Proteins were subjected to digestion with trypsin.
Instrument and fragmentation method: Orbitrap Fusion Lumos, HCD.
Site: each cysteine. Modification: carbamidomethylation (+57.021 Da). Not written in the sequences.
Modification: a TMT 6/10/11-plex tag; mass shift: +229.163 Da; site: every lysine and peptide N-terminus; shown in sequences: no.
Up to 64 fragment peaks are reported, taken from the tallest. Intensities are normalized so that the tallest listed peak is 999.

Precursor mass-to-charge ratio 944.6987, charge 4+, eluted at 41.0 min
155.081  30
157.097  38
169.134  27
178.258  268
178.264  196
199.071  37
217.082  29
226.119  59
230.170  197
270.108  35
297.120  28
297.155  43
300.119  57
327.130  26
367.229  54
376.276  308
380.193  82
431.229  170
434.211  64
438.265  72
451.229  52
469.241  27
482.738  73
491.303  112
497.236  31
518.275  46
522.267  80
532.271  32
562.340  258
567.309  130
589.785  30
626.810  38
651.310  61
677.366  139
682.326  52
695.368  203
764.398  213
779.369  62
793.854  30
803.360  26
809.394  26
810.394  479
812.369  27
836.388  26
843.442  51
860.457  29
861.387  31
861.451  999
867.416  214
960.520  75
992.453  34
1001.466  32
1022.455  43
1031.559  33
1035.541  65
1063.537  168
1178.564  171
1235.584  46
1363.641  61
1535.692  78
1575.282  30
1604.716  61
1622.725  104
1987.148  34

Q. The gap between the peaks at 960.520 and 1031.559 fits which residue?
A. Between the peaks lies a gap of 71.039, matching alanine (A), for which the residue mass is 71.037.

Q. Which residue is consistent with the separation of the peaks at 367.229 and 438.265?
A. The spacing of 71.036 matches alanine (A), whose residue mass is 71.037.

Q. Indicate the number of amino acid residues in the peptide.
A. It has 34 residues.

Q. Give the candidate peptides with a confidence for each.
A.
1. HAEQN(+0.98)GPVDGQGDSPGPQAAEQGADTAVPSDADK	99%

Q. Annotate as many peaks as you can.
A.
| m/z | ion |
|---|---|
| 155.081 | int(GP) |
| 199.071 | int(DT-H2O) |
| 217.082 | int(DT) |
| 226.119 | int(PQ) |
| 230.170 | cleaved tag |
| 270.108 | int(N(+0.98)GP) |
| 297.155 | int(PQA) |
| 300.119 | int(DSP) |
| 367.229 | b1+ |
| 376.276 | y1+ |
| 380.193 | int(PGPQ) |
| 431.229 | y6++ |
| 434.211 | b6++ |
| 438.265 | b2+ |
| 451.229 | int(PGPQA) |
| 482.738 | b7++ |
| 491.303 | y2+ |
| 497.236 | int(PVDGQ) |
| 522.267 | int(PGPQAA) |
| 532.271 | b8++ |
| 562.340 | y3+ |
| 567.309 | b3+ |
| 589.785 | b9++ |
| 677.366 | y4+ |
| 682.326 | b11++ |
| 695.368 | b4+ |
| 764.398 | y5+ |
| 803.360 | b14-NH3++ |
| 810.394 | b5+ |
| 843.442 | y6-H2O+ |
| 861.451 | y6+ |
| 867.416 | b6+ |
| 960.520 | y7+ |
| 992.453 | b18-H2O++ |
| 1001.466 | b18++ |
| 1031.559 | y8+ |
| 1035.541 | a8+ |
| 1063.537 | b8+ |
| 1178.564 | b9+ |
| 1235.584 | b10+ |
| 1363.641 | b11+ |
| 1535.692 | b13+ |
| 1604.716 | b14-H2O+ |
| 1622.725 | b14+ |

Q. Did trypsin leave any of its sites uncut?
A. None.

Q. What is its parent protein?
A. Heat shock 70 kDa protein 4 (Hspa4, A0A9J7JVZ4), residues 799 to 832; the same sequence is also encoded elsewhere (other genes: 3).